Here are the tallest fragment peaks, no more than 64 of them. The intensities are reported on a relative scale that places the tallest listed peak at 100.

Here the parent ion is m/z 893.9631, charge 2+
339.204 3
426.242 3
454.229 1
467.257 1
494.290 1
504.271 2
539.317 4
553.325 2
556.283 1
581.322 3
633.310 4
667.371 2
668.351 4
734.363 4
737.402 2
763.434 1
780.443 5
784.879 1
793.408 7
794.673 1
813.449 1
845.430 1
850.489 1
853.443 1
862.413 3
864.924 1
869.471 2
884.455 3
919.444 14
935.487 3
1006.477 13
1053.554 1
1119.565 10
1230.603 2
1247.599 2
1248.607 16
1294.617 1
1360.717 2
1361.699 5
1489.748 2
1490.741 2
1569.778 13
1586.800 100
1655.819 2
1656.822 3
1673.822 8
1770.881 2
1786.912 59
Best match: ISPQIQ[Deamidated]LSGQTEQTQK, near certain, 99%
Formula: C75H127N21O29; Precursor mass error: +0.4 ppm; Explained intensity: 85%; Backbone bonds with an ion: 12 of 15; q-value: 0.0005; Source protein: Cornulin (CRNN, Q9UBG3); Location: 179-194; Species: Homo sapiens; Measured neutral mass: 1785.912 Da; Order not shown by the fragments: Q13-K16
What each peak is:
mz,ion
1586.800,y14
1786.912,prec
1248.607,y11
919.444,y8
1006.477,y9
1569.778,y14-17
1119.565,y10
1673.822,y15
1361.699,y12
668.351,b6
539.317,b5
734.363,y6
633.310,y5
426.242,b4
862.413,y7
339.204,PQI internal
1656.822,y15-17
504.271,y4
1655.819,y15-18
1230.603,y11-18
1490.741,y13 13C
1489.748,y13
1053.554,b10
763.434,b7-18

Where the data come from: The sample was obtained from Homo sapiens. Sample conditions: material: esophageal biopsy. Proteolysis was carried out with trypsin. The mass spectrometer used for acquisition was timsTOF Pro 2.